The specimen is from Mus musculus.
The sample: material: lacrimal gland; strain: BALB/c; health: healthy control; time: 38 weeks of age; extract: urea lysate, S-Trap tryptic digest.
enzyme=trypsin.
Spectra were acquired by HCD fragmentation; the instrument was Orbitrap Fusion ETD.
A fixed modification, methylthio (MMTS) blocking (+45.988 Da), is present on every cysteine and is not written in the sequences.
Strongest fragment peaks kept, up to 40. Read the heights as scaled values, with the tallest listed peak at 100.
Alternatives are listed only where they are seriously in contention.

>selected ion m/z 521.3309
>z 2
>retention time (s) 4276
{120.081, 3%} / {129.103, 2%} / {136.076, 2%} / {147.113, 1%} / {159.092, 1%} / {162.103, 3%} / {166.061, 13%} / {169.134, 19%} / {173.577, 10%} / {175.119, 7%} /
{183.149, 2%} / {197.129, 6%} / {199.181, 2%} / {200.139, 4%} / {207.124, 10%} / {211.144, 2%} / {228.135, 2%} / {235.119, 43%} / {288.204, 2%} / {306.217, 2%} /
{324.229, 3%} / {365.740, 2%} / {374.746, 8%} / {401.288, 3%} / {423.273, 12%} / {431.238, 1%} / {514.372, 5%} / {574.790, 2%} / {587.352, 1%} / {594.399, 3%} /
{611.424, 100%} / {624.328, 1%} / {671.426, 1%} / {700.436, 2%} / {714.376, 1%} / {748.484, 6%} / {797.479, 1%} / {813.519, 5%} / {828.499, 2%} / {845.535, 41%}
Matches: {"PVPHPILIR": "99%"}
Modifications: none; Theoretical neutral mass: 1040.6495 Da; Error: -2.1 ppm; Neutral mass: 1040.647 Da; Termini: one end was not made by the enzyme; Order not shown by the fragments: P1-V2
Fragment assignments:
169.134 a2+
175.119 y1+
183.149 PI-CO internal
197.129 b2+
207.124 PH-CO internal
211.144 PI internal
235.119 PH internal
288.204 y2+
306.217 y5++
324.229 PIL internal
374.746 y6++
401.288 y3+
423.273 y7++
431.238 b4+
514.372 y4+
594.399 y5-NH3+
611.424 y5+
671.426 PHPILI internal
748.484 y6+
845.535 y7+